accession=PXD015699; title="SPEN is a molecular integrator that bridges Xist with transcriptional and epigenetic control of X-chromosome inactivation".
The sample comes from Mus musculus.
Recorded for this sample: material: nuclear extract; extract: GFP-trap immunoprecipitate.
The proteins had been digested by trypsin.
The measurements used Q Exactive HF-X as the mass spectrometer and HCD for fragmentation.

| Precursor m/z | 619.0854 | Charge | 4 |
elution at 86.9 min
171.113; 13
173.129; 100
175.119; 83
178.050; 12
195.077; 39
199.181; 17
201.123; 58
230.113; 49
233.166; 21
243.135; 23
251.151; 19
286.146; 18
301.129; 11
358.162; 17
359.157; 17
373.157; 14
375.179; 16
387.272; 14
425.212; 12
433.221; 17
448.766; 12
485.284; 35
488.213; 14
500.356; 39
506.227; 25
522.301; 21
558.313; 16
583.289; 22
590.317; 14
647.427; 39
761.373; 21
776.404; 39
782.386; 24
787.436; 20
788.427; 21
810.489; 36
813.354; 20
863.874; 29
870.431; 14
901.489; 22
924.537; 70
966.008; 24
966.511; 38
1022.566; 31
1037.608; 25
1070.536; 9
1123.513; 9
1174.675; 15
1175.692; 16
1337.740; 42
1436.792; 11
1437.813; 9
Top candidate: TQSLLEDLHVYHINYFLVLR
Confidence in the match: confident
Molecular formula: C116H177N29O31
Explained intensity: 42%
Bonds covered: 15 of 19
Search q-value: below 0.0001
Source protein: Origin recognition complex subunit 3 (Orc3, Q9JK30)
Taxon: Mus musculus
Neutral mass: 2472.312 Da
Matched peaks:
171.113; 13 unassigned
173.129; 100 unassigned
175.119; 83 y1
178.050; 12 unassigned
195.077; 39 unassigned
199.181; 17 unassigned
201.123; 58 unassigned
230.113; 49 b2
233.166; 21 unassigned
243.135; 23 unassigned
251.151; 19 unassigned
286.146; 18 unassigned
301.129; 11 unassigned
358.162; 17 internal LED
359.157; 17 unassigned
373.157; 14 unassigned
375.179; 16 unassigned
387.272; 14 y3
425.212; 12 unassigned
433.221; 17 unassigned
448.766; 12 unassigned
485.284; 35 unassigned
488.213; 14 unassigned
500.356; 39 y4
506.227; 25 unassigned
522.301; 21 unassigned
558.313; 16 unassigned
583.289; 22 unassigned
590.317; 14 unassigned
647.427; 39 y5
761.373; 21 unassigned
776.404; 39 unassigned
782.386; 24 unassigned
787.436; 20 y12²⁺
788.427; 21 unassigned
810.489; 36 y6
813.354; 20 unassigned
863.874; 29 unassigned
870.431; 14 unassigned
901.489; 22 y14²⁺
924.537; 70 y7
966.008; 24 y15²⁺
966.511; 38 y15²⁺+i
1022.566; 31 y16²⁺
1037.608; 25 y8
1070.536; 9 unassigned
1123.513; 9 unassigned
1174.675; 15 y9
1175.692; 16 unassigned
1337.740; 42 y10
1436.792; 11 y11
1437.813; 9 unassigned